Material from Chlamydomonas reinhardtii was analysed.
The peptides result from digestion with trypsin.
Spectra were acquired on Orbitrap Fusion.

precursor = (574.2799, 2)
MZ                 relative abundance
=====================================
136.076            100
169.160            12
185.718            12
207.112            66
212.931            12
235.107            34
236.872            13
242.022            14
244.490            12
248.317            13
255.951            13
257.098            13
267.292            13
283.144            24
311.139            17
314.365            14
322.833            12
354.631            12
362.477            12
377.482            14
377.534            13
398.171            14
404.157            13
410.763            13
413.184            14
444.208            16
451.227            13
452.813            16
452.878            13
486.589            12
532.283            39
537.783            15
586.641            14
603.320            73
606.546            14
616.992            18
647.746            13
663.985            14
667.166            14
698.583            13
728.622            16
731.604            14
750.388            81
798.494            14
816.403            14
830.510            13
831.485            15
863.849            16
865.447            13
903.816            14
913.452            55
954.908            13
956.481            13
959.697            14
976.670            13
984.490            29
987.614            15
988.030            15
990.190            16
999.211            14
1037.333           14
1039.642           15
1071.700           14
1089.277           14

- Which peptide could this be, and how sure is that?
  * YAYFANTAAR | 99%

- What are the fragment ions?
  532.283 [y5+], 603.320 [y6+ +A], 750.388 [y7+ +F], 913.452 [y8+ +Y], 984.490 [y9+ +A], 235.107 [b2+ +YA], 398.171 [b3+ +Y], 207.112 [a2+], 136.076 [imm. Y]

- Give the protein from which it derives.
  Dynein alpha chain, flagellar outer arm (ODA11, Q39610), residues 422 to 431 (not unique: other genes encoding it, 1).

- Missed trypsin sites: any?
  No missed sites.